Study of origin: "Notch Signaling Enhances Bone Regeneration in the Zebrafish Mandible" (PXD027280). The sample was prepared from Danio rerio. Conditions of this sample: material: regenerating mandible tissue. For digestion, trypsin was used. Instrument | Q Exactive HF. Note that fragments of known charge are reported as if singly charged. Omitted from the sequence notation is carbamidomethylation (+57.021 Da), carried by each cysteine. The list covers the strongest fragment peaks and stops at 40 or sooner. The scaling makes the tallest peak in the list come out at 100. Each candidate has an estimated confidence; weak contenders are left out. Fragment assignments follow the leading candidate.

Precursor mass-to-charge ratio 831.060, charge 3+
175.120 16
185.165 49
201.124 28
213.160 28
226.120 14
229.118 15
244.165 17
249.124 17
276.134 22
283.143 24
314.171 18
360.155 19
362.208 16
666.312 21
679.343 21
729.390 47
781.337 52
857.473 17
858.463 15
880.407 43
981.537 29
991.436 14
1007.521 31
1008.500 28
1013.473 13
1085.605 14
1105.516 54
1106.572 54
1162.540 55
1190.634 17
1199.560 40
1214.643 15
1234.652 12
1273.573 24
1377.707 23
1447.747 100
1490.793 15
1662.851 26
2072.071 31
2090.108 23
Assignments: 666.312 [y5], 781.337 [y6], 880.407 [y7], 1105.516 [y9], 1162.540 [y10], 213.160 [b2], 991.436 [y8-NH3], 1273.573 [y11-NH3], 185.165 [a2], 360.155 [int(DPF)]
Rank 1: IVGDPFDLNTEQGPQVDEDQFK
Assignment confidence: fairly confident, 90%
Modified residues: none; Chemical formula: C109H163N27O40; Calculated mass: 2490.1551 Da; Share of listed intensity explained: 32%; Backbone bonds with an ion: 6 of 21; From protein: aldehyde dehydrogenase (NAD(+)) (aldh2.1, Q7SXU3); Location: 346-367; Order not fixed by the main ion series: I1-V2, G3-Q12, P14-Q15, E18-K22